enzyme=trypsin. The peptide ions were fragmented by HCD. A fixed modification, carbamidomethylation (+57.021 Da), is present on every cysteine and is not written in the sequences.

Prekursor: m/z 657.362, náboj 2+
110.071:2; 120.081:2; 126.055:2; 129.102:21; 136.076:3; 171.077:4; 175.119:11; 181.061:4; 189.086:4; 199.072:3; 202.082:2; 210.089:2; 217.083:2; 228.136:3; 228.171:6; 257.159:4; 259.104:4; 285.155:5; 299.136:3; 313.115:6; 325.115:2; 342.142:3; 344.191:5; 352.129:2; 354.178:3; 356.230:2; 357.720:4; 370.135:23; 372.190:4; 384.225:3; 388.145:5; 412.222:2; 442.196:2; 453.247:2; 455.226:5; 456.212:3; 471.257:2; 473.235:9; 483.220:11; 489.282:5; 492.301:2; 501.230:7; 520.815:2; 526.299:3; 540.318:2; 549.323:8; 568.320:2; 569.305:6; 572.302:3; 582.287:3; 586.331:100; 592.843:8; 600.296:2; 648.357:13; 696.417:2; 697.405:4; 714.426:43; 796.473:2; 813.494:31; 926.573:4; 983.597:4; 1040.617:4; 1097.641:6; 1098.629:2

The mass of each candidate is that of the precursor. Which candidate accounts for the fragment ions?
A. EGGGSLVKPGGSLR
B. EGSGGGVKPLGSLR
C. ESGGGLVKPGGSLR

ESGGGLVKPGGSLR, labeled C. Looking at matched b and y ions, we get 11 for A, 8 for B and 18 for C.

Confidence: 0.99
Interpreted peaks: 175.119 is y1; 189.086 is a2; 199.072 is b2-H2O; 202.082 is internal-SGG; 217.083 is b2; 228.136 is internal-GGL; 228.171 is internal-VK; 259.104 is internal-SGGG; 285.155 is internal-GGGL; 299.136 is internal-PGGS; 313.115 is b4-H2O; 357.720 is y7 2+; 370.135 is b5-H2O; 388.145 is b5; 412.222 is internal-PGGSL; 473.235 is a6; 483.220 is b6-H2O; 489.282 is y5; 492.301 is y10 2+; 501.230 is b6; 520.815 is y11 2+; 540.318 is y12-H2O 2+; 549.323 is y12 2+; 568.320 is y6-H2O; 569.305 is y6-NH3; 572.302 is a7; 582.287 is b7-H2O; 586.331 is y6; 592.843 is y13 2+; 600.296 is b7; 648.357 is precursor-H2O 2+; 696.417 is y7-H2O; 697.405 is y7-NH3; 714.426 is y7; 796.473 is y8-NH3; 813.494 is y8; 926.573 is y9; 983.597 is y10; 1040.617 is y11; 1097.641 is y12